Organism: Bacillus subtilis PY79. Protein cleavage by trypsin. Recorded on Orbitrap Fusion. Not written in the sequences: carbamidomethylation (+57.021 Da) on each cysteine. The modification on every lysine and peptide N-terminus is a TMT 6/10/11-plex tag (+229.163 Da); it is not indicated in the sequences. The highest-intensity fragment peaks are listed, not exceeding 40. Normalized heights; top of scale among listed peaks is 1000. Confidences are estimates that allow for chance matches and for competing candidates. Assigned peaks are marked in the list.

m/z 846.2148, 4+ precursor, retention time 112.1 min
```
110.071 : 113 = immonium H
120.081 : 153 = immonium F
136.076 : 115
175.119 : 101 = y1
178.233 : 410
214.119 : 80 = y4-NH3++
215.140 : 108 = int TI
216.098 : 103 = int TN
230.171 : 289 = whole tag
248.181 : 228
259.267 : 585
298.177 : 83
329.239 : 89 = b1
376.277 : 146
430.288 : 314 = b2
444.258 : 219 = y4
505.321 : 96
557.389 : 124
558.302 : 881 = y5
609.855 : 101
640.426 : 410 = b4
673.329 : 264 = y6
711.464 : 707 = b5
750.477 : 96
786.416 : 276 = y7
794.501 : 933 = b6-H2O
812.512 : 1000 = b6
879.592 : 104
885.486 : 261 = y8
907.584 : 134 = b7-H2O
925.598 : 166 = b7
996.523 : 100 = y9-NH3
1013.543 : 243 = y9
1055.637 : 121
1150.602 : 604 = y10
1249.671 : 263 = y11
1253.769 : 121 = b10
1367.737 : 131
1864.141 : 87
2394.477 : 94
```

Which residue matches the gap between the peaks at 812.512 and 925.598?
The gap comes to 113.086. The residue that fits is leucine or isoleucine (L/I), residue mass 113.084.

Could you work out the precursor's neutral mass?
It comes to 3380.830 Da, via (m/z − 1.00728) × 4.

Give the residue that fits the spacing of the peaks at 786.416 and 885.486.
The interval measures 99.070 and matches valine (V), residue mass 99.068.

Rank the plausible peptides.
* VTPLATITNLTSGGFSTEIVHQVLN[Deamidated]NPTAR (0.95)

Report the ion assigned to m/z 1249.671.
Assignment for m/z 1249.671: y11, i.e. the last 11 residues (VHQVLNNPTAR), charge 1+.